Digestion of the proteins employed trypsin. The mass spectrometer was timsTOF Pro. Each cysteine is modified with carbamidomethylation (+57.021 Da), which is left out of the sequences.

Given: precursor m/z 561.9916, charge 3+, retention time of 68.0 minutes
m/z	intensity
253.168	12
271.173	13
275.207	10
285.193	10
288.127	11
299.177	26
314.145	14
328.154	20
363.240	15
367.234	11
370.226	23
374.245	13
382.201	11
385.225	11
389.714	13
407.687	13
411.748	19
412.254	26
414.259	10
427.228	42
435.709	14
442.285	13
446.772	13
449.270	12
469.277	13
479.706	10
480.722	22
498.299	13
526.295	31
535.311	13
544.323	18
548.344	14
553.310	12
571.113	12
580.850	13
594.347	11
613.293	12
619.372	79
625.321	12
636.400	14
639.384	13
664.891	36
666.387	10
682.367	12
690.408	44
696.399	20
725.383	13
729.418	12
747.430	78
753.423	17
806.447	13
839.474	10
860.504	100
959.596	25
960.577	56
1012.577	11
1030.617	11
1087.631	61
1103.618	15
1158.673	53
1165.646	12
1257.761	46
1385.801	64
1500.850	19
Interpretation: GAGIGAVAGAVLGAAVSSKK - secure
Chemical formula: C73H130N22O23; Monoisotopic mass: 1682.9679 Da; Share of listed intensity explained: 55%; Bond coverage: 14 of 19; Residues whose order the peaks leave open: G1-I4
Peaks accounted for:
253.168	12	unassigned
271.173	13	unassigned
275.207	10	y2
285.193	10	unassigned
288.127	11	unassigned
299.177	26	unassigned
314.145	14	unassigned
328.154	20	unassigned
363.240	15	unassigned
367.234	11	unassigned
370.226	23	unassigned
374.245	13	unassigned
382.201	11	unassigned
385.225	11	unassigned
389.714	13	unassigned
407.687	13	unassigned
411.748	19	unassigned
412.254	26	unassigned
414.259	10	unassigned
427.228	42	b6
435.709	14	unassigned
442.285	13	unassigned
446.772	13	unassigned
449.270	12	y4
469.277	13	unassigned
479.706	10	unassigned
480.722	22	unassigned
498.299	13	a7
526.295	31	b7
535.311	13	y12-H2O++
544.323	18	y12++
548.344	14	y5
553.310	12	unassigned
571.113	12	unassigned
580.850	13	unassigned
594.347	11	unassigned
613.293	12	unassigned
619.372	79	y6
625.321	12	unassigned
636.400	14	unassigned
639.384	13	unassigned
664.891	36	y15++
666.387	10	unassigned
682.367	12	unassigned
690.408	44	y7
696.399	20	unassigned
725.383	13	b10
729.418	12	y8-H2O
747.430	78	y8
753.423	17	unassigned
806.447	13	b11-H2O
839.474	10	unassigned
860.504	100	y9
959.596	25	y10
960.577	56	unassigned
1012.577	11	unassigned
1030.617	11	y11
1087.631	61	y12
1103.618	15	unassigned
1158.673	53	y13
1165.646	12	unassigned
1257.761	46	y14
1385.801	64	y16
1500.850	19	unassigned